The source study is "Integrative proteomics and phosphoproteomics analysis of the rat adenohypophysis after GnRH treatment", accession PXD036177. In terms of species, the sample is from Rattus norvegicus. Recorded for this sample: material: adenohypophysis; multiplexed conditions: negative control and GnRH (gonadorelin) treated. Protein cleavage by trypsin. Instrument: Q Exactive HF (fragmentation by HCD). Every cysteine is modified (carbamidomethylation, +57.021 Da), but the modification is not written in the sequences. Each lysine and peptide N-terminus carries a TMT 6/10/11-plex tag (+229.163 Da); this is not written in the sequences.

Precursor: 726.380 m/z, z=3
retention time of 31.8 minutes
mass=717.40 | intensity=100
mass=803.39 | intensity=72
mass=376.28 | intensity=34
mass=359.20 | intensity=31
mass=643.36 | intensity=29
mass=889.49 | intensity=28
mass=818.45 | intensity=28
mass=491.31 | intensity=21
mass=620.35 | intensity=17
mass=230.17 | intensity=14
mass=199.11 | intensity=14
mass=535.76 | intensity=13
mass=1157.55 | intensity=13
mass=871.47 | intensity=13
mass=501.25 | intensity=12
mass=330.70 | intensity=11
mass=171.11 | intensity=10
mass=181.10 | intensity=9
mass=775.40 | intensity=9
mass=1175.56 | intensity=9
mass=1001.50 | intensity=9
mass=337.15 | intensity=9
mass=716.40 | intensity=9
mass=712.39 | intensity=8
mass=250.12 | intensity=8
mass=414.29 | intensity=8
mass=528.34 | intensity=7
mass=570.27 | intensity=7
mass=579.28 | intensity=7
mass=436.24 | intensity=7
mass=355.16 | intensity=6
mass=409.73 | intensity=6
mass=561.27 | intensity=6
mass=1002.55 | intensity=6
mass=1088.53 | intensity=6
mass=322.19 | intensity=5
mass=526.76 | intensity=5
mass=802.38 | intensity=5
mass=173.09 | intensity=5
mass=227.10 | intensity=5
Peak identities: 717.40 (y_4), 803.39 (b_5), 376.28 (y_1), 359.20 (y_4 2+), 643.36 (b_4), 889.49 (y_6), 818.45 (y_5), 491.31 (y_2), 620.35 (y_3), 230.17 (whole tag), 199.11 (int PT), 1157.55 (b_9-H2O), 871.47 (y_6-H2O), 171.11 (int PT-CO), 181.10 (int PT-H2O), 775.40 (a_5), 1175.56 (b_9), 1001.50 (b_7), 414.29 (b_2), 528.34 (b_3), 436.24 (y_6-H2O 2+), 409.73 (y_5 2+), 1088.53 (b_8), 173.09 (int AT), 227.10 (int PE)
Possible peptides: {"AINDCPTSSLATPEDK": "high"}
Mods: only the fixed ones
Monoisotopic mass: 2176.1087 Da
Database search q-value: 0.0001
Order not shown by the fragments: A1-I2, P6-T7